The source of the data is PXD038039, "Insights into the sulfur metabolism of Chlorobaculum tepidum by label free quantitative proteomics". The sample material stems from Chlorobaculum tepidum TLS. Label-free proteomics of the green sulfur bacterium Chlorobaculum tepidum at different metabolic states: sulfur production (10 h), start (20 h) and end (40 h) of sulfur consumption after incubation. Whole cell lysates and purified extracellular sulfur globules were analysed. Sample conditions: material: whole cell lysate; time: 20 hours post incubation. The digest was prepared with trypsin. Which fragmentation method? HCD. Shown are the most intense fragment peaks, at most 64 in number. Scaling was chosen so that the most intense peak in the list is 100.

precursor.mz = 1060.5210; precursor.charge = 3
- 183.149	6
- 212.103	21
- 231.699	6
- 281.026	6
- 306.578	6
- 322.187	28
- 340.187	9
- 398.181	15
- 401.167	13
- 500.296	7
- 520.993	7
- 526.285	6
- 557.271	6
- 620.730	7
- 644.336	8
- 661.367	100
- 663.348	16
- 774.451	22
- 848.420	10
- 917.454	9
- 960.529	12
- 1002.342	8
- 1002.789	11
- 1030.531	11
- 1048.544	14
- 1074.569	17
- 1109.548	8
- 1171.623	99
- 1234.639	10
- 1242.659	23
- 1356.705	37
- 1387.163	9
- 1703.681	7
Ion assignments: y2 (322.187) | y5 (661.367) | y6 (774.451) | y7 (960.529) | y8 (1074.569) | y9 (1171.623) | y10 (1242.659) | y11 (1356.705) | b5 (526.285) | b6 (663.348) | b8 (848.420) | b10 (1048.544) | y5-NH3 (644.336) | b10-H2O (1030.531) | a2 (183.149) | int. PN (212.103) | int. PIE (340.187) | int. PNW (398.181)
Putative IDs:
1. LPSEVHGQTVWNNDM(+15.99)VNAPNWLPIEFR (99%)
Mass error: +3.7 ppm
Backbone bonds with an ion: 12 of 26
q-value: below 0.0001
Protein's organism: Chlorobaculum tepidum
Precursor neutral mass: 3178.541 Da
Order not shown by the fragments: L1-V5, G7-Q8, T9-V10, W11-V16, P23-E25, F26-R27